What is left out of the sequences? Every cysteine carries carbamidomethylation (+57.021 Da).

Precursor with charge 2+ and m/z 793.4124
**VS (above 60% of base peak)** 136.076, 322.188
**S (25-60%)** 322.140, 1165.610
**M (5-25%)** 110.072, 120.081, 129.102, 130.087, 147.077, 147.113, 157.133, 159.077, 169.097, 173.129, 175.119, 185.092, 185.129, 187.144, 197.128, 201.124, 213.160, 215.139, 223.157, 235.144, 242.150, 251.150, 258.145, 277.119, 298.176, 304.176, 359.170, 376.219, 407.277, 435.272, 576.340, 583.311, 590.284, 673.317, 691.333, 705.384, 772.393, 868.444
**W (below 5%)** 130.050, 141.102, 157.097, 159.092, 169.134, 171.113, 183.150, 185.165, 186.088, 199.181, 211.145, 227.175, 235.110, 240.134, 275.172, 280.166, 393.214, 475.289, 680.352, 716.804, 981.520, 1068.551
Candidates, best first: {"SAYVPSLYETVTQK": "99%"}
Intensity explained: 51% | Cleavages seen: 12 of 13 | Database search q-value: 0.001
Peak labels: y1-H2O 129.102, y1-NH3 130.087, immonium Y 136.076, y1 147.113, internal-PS-CO 157.097, b2 159.077, internal-VP-CO 169.134, internal-SL-CO 173.129, internal-PS 185.092, internal-VP 197.128, internal-SL 201.124, internal-AY 235.110, y2-NH3 258.145, y2 275.172, internal-PSL-H2O 280.166, internal-PSL 298.176, b3 322.140, y3 376.219, y4 475.289, y5 576.340, y10^2+ 583.311, internal-PSLYE 590.284, internal-PSLYET 691.333, y6 705.384, y7 868.444, y8 981.520, y9 1068.551, y10 1165.610

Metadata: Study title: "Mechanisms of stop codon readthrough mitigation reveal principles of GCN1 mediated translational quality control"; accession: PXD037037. The study's record names Caenorhabditis elegans and Homo sapiens. The proteins underwent trypsin digestion. Instrument: Q Exactive HF, HCD.